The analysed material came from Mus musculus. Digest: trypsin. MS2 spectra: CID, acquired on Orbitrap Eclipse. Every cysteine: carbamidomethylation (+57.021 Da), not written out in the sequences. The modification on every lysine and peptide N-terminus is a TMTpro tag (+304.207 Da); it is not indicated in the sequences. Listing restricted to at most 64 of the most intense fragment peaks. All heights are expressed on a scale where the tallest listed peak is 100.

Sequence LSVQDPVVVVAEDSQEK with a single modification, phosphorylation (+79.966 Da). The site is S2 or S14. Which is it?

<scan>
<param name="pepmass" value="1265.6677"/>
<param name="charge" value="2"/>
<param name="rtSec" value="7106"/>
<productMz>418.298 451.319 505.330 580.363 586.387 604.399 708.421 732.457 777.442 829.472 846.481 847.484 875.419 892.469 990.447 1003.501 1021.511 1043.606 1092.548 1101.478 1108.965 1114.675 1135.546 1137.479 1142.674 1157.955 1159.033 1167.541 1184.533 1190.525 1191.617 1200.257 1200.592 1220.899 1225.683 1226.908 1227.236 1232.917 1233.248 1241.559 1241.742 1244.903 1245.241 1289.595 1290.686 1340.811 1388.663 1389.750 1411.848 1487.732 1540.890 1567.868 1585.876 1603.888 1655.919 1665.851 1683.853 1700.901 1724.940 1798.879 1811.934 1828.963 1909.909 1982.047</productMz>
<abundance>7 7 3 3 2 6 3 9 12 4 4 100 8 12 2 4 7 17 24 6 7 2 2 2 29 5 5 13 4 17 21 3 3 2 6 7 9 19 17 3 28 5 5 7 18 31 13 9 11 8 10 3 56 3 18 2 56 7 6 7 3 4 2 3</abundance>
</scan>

The site that agrees with b5 at 847.484, b10 at 1340.811 and y12 at 1683.853 is S14 and not S2. Modification site S14, peptide LSVQDPVVVVAEDS[Phospho]QEK.

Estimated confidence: 0.99
Explained peaks:
418.298  b1
451.319  y1
505.330  b2
580.363  y2
586.387  b3-H2O
604.399  b3
708.421  y3
732.457  b4
777.442  y4-H3PO4
829.472  b5-H2O
847.484  b5
875.419  y4
892.469  y5-H3PO4
990.447  y5
1021.511  y6-H3PO4
1043.606  b7
1092.548  y7-H3PO4
1101.478  y6-H2O
1114.675  a8
1142.674  b8
1190.525  y7
1191.617  y8-H3PO4
1241.742  b9
1289.595  y8
1290.686  y9-H3PO4
1340.811  b10
1388.663  y9
1389.750  y10-H3PO4
1411.848  b11
1487.732  y10
1540.890  b12
1585.876  y12-H3PO4
1655.919  b13
1665.851  y12-H2O
1683.853  y12
1700.901  y13-H3PO4
1724.940  b14-H3PO4
1798.879  y13
1828.963  y14-H3PO4
1909.909  y14-NH3
1982.047  b16-H3PO4